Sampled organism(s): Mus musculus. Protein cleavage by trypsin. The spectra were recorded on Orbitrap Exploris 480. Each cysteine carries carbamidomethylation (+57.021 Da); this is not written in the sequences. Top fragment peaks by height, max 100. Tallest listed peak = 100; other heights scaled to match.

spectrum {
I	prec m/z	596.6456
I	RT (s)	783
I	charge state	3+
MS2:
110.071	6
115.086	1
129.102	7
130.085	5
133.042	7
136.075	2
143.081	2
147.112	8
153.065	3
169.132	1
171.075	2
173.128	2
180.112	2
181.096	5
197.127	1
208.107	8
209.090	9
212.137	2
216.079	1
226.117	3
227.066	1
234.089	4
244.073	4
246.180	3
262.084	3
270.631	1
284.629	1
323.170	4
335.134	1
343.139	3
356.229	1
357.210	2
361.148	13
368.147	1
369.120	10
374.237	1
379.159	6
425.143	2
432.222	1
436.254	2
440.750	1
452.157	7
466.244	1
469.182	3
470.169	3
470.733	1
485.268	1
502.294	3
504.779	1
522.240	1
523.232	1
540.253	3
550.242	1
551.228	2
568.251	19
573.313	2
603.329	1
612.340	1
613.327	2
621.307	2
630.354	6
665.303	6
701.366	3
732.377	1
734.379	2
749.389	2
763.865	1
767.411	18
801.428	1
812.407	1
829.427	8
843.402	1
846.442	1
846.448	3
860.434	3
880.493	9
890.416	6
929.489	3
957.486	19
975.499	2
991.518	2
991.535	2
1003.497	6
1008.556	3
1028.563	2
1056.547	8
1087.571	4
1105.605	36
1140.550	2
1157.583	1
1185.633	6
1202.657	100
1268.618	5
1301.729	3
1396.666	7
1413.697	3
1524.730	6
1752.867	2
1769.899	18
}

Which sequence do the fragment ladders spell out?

A precursor at m/z 596.6456 with charge 3+ means a neutral mass of 1786.915 Da.

Reading the y ions from the C-terminus, with water plus a proton (19.018) as the start:
y1 147.112: +128.094 = K
y2 246.180: +99.068 = V
y3 374.237: +128.057 = Q
y4 502.294: +128.057 = Q
y5 630.354: +128.060 = Q
y6 767.411: +137.057 = H
y7 880.493: +113.082 = L/I
y8 1008.556: +128.063 = Q
y9 1105.605: +97.049 = P
y10 1202.657: +97.052 = P
y11 1301.729: +99.072 = V
Delta (MH+ - last y): 486.19 = an open gap

Together the steps give <gap 486.19>VPPQLHQQQVK, with each open stretch written as its mass. Each L may be isoleucine.

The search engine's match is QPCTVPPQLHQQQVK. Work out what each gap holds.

- QPC[Carbamidomethyl]T: calculated 486.190, observed 486.19
Calculated mass 1786.915 Da; observed 1786.915 Da.

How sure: secure, 99%
Assignments:
mz,ion
147.112,y1
246.180,y2
374.237,y3
502.294,y4
630.354,y5
767.411,y6
880.493,y7
440.750,y7++
1008.556,y8
504.779,y8++
1105.605,y9
1202.657,y10
1301.729,y11
226.117,b2
129.102,y1-H2O
130.085,y1-NH3
356.229,y3-H2O
357.210,y3-NH3
485.268,y4-NH3
613.327,y5-NH3
991.518,y8-NH3
1185.633,y10-NH3
208.107,b2-H2O
209.090,b2-NH3
369.120,b3-NH3
469.182,b4-H2O
470.169,b4-NH3
568.251,b5-H2O
665.303,b6-H2O
890.416,b8-H2O
1003.497,b9-H2O
1140.550,b10-H2O
1268.618,b11-H2O
1396.666,b12-H2O
1524.730,b13-H2O
812.407,b14-H2O++
169.132,internal-VP-CO
197.127,internal-VP
234.089,internal-CT-CO
244.073,internal-CT-H2O
262.084,internal-CT
323.170,internal-PPQ
436.254,internal-PPQL
522.240,internal-HQQQ
573.313,internal-PPQLH
701.366,internal-PPQLHQ
732.377,internal-PQLHQQ
110.071,imm(H)
133.042,imm(C(cam))